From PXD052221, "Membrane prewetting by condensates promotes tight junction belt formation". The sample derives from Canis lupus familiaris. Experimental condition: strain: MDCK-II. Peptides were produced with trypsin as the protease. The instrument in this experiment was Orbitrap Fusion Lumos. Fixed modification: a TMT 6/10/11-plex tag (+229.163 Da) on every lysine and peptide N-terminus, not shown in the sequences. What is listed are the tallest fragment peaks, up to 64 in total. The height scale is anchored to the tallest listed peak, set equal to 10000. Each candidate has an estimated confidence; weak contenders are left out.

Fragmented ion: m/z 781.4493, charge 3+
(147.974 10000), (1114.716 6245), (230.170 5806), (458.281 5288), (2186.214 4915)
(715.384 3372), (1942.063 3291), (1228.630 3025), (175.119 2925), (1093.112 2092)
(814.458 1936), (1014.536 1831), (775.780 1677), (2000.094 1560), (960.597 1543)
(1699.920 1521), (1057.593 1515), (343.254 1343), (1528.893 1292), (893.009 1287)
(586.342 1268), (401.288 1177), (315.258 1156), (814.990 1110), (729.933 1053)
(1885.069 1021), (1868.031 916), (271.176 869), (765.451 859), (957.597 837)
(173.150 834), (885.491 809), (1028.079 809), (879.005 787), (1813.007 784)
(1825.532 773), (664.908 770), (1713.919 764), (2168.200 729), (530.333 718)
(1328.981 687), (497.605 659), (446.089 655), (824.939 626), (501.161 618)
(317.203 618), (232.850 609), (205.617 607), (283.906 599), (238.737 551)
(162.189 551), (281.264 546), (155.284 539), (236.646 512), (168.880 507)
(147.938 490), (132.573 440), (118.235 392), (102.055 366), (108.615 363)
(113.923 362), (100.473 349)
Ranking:
1) LDQEVAEVDKNIELLR	99%
Modified residues: only the fixed ones
Calculated mass: 2341.3259 Da
Error: +0.1 ppm
Backbone bonds with an ion: 13 of 15
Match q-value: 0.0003
Source protein: Tumor susceptibility 101 (TSG101, A0A8C0TMJ4)
Position in protein: 278-293
Taxon: Canis lupus
Precursor neutral mass: 2341.326 Da
Order taken from the database: V8-D9, K10-N11
Ions assigned:
y1+: 175.119
y3+: 401.288
y4+: 530.333
y7+: 1114.716
y9++: 664.908
y11+: 1528.893
y13++: 879.005
y14+: 1885.069
y15+: 2000.094
b1+: 343.254
b2+: 458.281
b3+: 586.342
b4+: 715.384
b5+: 814.458
b6+: 885.491
b7+: 1014.536
b9+: 1228.630
b11+: 1699.920
b12+: 1813.007
b13+: 1942.063
b14++: 1028.079
b15+: 2168.200
y2-NH3+: 271.176
y14-NH3+: 1868.031
a1+: 315.258
p-NH3+++: 775.780
immonium E: 102.055
intact tag: 230.170